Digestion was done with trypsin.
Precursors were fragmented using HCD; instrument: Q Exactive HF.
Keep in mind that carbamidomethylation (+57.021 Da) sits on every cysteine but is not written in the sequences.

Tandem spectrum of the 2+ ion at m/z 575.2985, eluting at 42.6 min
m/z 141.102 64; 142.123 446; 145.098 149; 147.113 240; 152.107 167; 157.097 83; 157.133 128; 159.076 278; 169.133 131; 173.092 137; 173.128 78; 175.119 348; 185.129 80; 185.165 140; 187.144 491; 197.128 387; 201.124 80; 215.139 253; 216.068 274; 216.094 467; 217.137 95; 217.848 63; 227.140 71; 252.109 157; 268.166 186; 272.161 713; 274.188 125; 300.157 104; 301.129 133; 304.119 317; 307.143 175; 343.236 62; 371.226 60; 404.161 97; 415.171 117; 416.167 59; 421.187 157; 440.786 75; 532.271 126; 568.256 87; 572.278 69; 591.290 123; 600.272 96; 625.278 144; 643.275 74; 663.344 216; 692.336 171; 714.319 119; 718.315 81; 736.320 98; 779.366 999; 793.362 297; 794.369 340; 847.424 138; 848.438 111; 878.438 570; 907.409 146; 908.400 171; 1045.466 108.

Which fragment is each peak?
ion	m/z
y1 +R	175.119
y4 +TWE	591.290
y5 +T	692.336
y6 +S	779.366
y7 +V	878.438
b2 +TG	159.076
b3 +L	272.161
b4 +V	371.226
a4	343.236

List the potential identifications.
{"TGLVSTTWER": "99%"}
Likely co-fragmented peptide: LTALDYHNPAGFNCK, 3+, precursor 574.28. Ions: y1 147.113, b2 215.139, y2 307.143, y3 421.187, y4 568.256, y5 625.278, y7 793.362, y8 907.409